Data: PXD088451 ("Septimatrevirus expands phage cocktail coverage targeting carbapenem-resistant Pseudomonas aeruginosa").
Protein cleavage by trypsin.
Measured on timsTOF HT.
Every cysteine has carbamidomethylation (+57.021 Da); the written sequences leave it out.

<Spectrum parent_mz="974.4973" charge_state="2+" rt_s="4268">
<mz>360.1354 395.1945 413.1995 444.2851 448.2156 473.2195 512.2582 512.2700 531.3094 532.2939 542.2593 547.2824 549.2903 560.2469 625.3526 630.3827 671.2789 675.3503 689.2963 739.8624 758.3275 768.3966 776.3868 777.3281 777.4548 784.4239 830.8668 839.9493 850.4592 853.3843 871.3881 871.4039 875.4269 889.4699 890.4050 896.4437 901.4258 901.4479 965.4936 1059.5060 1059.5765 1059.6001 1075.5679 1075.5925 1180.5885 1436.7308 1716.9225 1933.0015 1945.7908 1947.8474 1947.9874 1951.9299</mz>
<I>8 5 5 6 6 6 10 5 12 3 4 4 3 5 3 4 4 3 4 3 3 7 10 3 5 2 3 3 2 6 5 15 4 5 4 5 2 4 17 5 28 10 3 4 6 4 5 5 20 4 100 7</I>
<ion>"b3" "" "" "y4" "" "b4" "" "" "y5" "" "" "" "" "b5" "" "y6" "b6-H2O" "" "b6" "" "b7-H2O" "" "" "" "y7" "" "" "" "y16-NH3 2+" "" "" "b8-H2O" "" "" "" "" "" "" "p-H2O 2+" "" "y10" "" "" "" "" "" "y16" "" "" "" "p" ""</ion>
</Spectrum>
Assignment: CAQISESLPGQFVSPSLK
Reliability: 0.99
Modified residues: only the fixed ones
Molecular formula: C85H138N22O28S
Precursor error: +1.5 ppm
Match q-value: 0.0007
Measured neutral mass: 1946.980 Da